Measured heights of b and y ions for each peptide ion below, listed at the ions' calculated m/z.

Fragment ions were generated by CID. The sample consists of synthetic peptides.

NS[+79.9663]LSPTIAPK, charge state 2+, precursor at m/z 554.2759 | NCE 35
mz=244.166; h=22; annotation=y2
mz=282.049; h=12; annotation=b2
mz=313.697; h=3; annotation=y6++
mz=315.203; h=51; annotation=y3
mz=395.133; h=5; annotation=b3
mz=413.755; h=6; annotation=y8++
mz=428.287; h=3; annotation=y4
mz=482.165; h=31; annotation=b4
mz=497.254; h=14; annotation=y9++
mz=529.334; h=4; annotation=y5
mz=626.387; h=100; annotation=y6
mz=680.265; h=6; annotation=b6
mz=713.419; h=89; annotation=y7
mz=793.349; h=10; annotation=b7
mz=826.503; h=43; annotation=y8
mz=864.386; h=8; annotation=b8
mz=961.439; h=2; annotation=b9
mz=993.502; h=9; annotation=y9

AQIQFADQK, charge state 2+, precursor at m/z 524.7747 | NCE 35
mz=200.103; h=45; annotation=b2
mz=275.171; h=17; annotation=y2
mz=313.187; h=20; annotation=b3
mz=390.198; h=23; annotation=y3
mz=425.227; h=7; annotation=y7++
mz=441.246; h=12; annotation=b4
mz=461.235; h=17; annotation=y4
mz=489.256; h=5; annotation=y8++
mz=588.314; h=11; annotation=b5
mz=608.304; h=36; annotation=y5
mz=659.351; h=19; annotation=b6
mz=736.362; h=57; annotation=y6
mz=774.378; h=32; annotation=b7
mz=849.446; h=100; annotation=y7
mz=902.437; h=6; annotation=b8

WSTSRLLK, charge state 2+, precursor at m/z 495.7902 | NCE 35
mz=147.113; h=8; annotation=y1
mz=260.197; h=8; annotation=y2
mz=274.119; h=17; annotation=b2
mz=359.235; h=12; annotation=y6++
mz=366.195; h=4; annotation=b6++
mz=373.281; h=8; annotation=y3
mz=402.751; h=25; annotation=y7++
mz=422.737; h=12; annotation=b7++
mz=462.198; h=4; annotation=b4
mz=529.382; h=4; annotation=y4
mz=616.414; h=29; annotation=y5
mz=618.299; h=17; annotation=b5
mz=717.462; h=96; annotation=y6
mz=731.383; h=25; annotation=b6
mz=804.494; h=54; annotation=y7
mz=844.468; h=100; annotation=b7

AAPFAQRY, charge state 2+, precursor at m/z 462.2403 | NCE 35
mz=182.081; h=1; annotation=y1
mz=371.703; h=2; annotation=b7++
mz=391.203; h=100; annotation=y6++
mz=537.278; h=2; annotation=y4
mz=742.399; h=2; annotation=b7
mz=781.399; h=3; annotation=y6

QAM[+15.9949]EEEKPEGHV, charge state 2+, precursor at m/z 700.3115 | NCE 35
mz=255.145; h=5; annotation=y2
mz=312.167; h=12; annotation=y3
mz=347.138; h=5; annotation=b3
mz=431.684; h=2; annotation=b7++
mz=441.209; h=5; annotation=y4
mz=476.181; h=6; annotation=b4
mz=480.211; h=2; annotation=b8++
mz=527.246; h=10; annotation=y9++
mz=538.262; h=70; annotation=y5
mz=544.732; h=1; annotation=b9++
mz=573.243; h=1; annotation=b10++
mz=600.764; h=1; annotation=y10++
mz=605.224; h=11; annotation=b5
mz=636.282; h=2; annotation=y11++
mz=641.772; h=100; annotation=b11++
mz=666.357; h=52; annotation=y6
mz=734.266; h=18; annotation=b6
mz=795.400; h=31; annotation=y7
mz=862.361; h=10; annotation=b7
mz=924.442; h=42; annotation=y8
mz=959.414; h=3; annotation=b8
mz=1053.485; h=35; annotation=y9
mz=1088.456; h=16; annotation=b9
mz=1145.478; h=9; annotation=b10

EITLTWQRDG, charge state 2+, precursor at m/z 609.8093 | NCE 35
mz=191.066; h=3; annotation=y2
mz=243.134; h=10; annotation=b2
mz=331.156; h=2; annotation=y5++
mz=344.182; h=12; annotation=b3
mz=347.167; h=41; annotation=y3
mz=381.680; h=1; annotation=y6++
mz=438.222; h=7; annotation=y7++
mz=457.266; h=14; annotation=b4
mz=475.226; h=52; annotation=y4
mz=488.746; h=35; annotation=y8++
mz=514.780; h=23; annotation=b8++
mz=545.288; h=8; annotation=y9++
mz=558.313; h=21; annotation=b5
mz=572.293; h=34; annotation=b9++
mz=661.305; h=94; annotation=y5
mz=744.393; h=12; annotation=b6
mz=762.353; h=100; annotation=y6
mz=872.451; h=11; annotation=b7
mz=875.437; h=27; annotation=y7
mz=976.485; h=45; annotation=y8
mz=1028.552; h=9; annotation=b8

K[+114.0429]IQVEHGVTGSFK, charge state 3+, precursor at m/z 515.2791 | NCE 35
mz=147.113; h=1; annotation=y1
mz=242.648; h=3; annotation=b3++
mz=294.181; h=6; annotation=y2
mz=348.190; h=1; annotation=y7++
mz=356.229; h=27; annotation=b2
mz=381.213; h=2; annotation=y3
mz=416.719; h=78; annotation=y8++
mz=425.233; h=41; annotation=b6++
mz=438.235; h=10; annotation=y4
mz=453.743; h=19; annotation=b7++
mz=481.241; h=16; annotation=y9++
mz=484.288; h=22; annotation=b3
mz=503.277; h=79; annotation=b8++
mz=530.775; h=46; annotation=y10++
mz=539.282; h=32; annotation=y5
mz=553.801; h=6; annotation=b9++
mz=582.312; h=3; annotation=b10++
mz=583.356; h=10; annotation=b4
mz=594.804; h=100; annotation=y11++
mz=625.828; h=6; annotation=b11++
mz=638.351; h=16; annotation=y6
mz=651.346; h=34; annotation=y12++
mz=695.372; h=73; annotation=y7
mz=699.362; h=9; annotation=b12++
mz=712.399; h=18; annotation=b5
mz=832.431; h=12; annotation=y8
mz=961.474; h=5; annotation=y9
mz=1005.548; h=1; annotation=b8
mz=1060.542; h=2; annotation=y10

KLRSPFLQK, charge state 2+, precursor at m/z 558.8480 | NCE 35
mz=242.186; h=8; annotation=b2
mz=243.163; h=3; annotation=b4++
mz=275.171; h=11; annotation=y2
mz=365.224; h=5; annotation=b6++
mz=388.255; h=12; annotation=y3
mz=398.287; h=14; annotation=b3
mz=421.766; h=21; annotation=b7++
mz=438.259; h=5; annotation=y7++
mz=485.319; h=91; annotation=b4
mz=494.801; h=100; annotation=y8++
mz=535.324; h=9; annotation=y4
mz=632.377; h=14; annotation=y5
mz=719.409; h=12; annotation=y6
mz=729.441; h=26; annotation=b6
mz=842.525; h=80; annotation=b7
mz=875.510; h=9; annotation=y7
mz=970.583; h=58; annotation=b8
mz=988.594; h=18; annotation=y8